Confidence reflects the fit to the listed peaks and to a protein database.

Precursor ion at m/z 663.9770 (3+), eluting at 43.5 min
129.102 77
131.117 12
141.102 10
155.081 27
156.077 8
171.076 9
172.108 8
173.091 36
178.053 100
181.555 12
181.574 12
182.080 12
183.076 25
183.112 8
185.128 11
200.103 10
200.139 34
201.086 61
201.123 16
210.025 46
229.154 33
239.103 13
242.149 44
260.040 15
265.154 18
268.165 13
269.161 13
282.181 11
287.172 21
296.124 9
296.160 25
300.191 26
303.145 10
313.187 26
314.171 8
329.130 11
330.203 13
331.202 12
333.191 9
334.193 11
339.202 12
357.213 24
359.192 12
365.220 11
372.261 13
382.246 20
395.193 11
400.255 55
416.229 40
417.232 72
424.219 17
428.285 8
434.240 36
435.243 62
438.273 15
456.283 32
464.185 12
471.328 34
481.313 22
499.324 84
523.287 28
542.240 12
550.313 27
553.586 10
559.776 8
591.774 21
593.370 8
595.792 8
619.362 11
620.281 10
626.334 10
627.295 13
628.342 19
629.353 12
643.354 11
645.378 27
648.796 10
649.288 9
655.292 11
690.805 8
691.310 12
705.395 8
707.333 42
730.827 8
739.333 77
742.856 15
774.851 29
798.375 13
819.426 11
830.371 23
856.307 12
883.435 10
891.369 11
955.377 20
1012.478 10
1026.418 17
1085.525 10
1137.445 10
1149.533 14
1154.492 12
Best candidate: EALQAPAC[Carbamidomethyl]HENM[Oxidation]VKVGGY (0.99)
Modifications: carbamidomethylation on C8 and oxidation on M12 | Formula: C84H132N24O28S2 | Calculated mass: 1988.9084 Da | Matched intensity: 26% | Neutral mass: 1988.909 Da | Order taken from the database: E1-A2, N11-V13
Matched peaks: y13²⁺ at 739.333 | b2 at 201.086 | y13-CH4SO²⁺ at 707.333 | a2 at 173.091 | y14²⁺ at 774.851 | y5 at 523.287 | internal ALQ at 313.187 | b3-H2O at 296.160 | b2-H2O at 183.076 | y15-NH3²⁺ at 830.371 | b4-H2O at 424.219 | y14-CH4SO²⁺ at 742.856 | y10 at 1149.533 | y2 at 239.103 | b14²⁺ at 798.375 | y1 at 182.080 | y12²⁺ 13C at 691.310 | y4 at 395.193 | y11²⁺ at 655.292 | internal PAC[Carbamidomethyl] at 329.130 | y9 at 1012.478 | y8 at 883.435 | y3 at 296.124 | b3 at 314.171 | y12²⁺ at 690.805 | y7-CH4SO at 705.395

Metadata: Biological source: Homo sapiens. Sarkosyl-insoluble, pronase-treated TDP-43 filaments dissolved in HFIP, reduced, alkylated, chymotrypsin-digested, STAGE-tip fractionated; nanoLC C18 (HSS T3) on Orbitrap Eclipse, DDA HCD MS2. Enzyme used for proteolysis: chymotrypsin. Mass spectrometer Orbitrap Eclipse, fragmentation HCD.